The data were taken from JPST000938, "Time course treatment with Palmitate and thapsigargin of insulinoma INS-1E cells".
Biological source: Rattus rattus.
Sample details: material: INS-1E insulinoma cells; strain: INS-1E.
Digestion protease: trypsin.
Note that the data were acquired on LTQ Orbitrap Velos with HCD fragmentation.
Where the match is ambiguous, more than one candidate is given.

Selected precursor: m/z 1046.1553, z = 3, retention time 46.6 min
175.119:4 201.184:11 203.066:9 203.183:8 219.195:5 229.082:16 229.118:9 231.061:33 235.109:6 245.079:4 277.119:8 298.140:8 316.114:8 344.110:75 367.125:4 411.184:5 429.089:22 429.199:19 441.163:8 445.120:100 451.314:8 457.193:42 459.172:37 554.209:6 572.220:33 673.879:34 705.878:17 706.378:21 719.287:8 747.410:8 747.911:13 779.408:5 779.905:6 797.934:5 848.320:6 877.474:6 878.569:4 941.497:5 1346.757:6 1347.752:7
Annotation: {"451.314": "y_1 +K(itraq8)", "878.569": "y_5", "705.878": "y_9^2", "779.408": "y_10^2 +F", "229.082": "b_2 +(ac)-AD", "344.110": "b_3 +D", "457.193": "b_4 +L", "572.220": "b_5 +D", "719.287": "b_6 +F", "848.320": "b_7 +E", "1346.757": "y_9-64", "673.879": "y_9-64^2", "747.410": "y_10-64^2", "554.209": "b_5-18", "316.114": "a_3", "429.199": "a_4", "459.172": "DDLD internal", "706.378": "y_9^2 isotope", "747.911": "y_10-64^2 isotope", "779.905": "y_10^2 isotope", "1347.752": "y_9-64 isotope"}
Putative peptide: (ac)-ADDLDFETGDAGASATFPM(ox)QC(cam)SALRK(itraq8)
Confidence: 0.90
Modified residues: acetylation on the N-terminus, oxidation on M19, carbamidomethylation on C21 and an iTRAQ 8-plex tag on K26 | Matched intensity: 59% | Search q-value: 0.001 | Protein: Eukaryotic translation initiation factor 5A-1 (Eif5a, Q3T1J1) | Position in protein: 2-27 | Observed mass: 3135.444 Da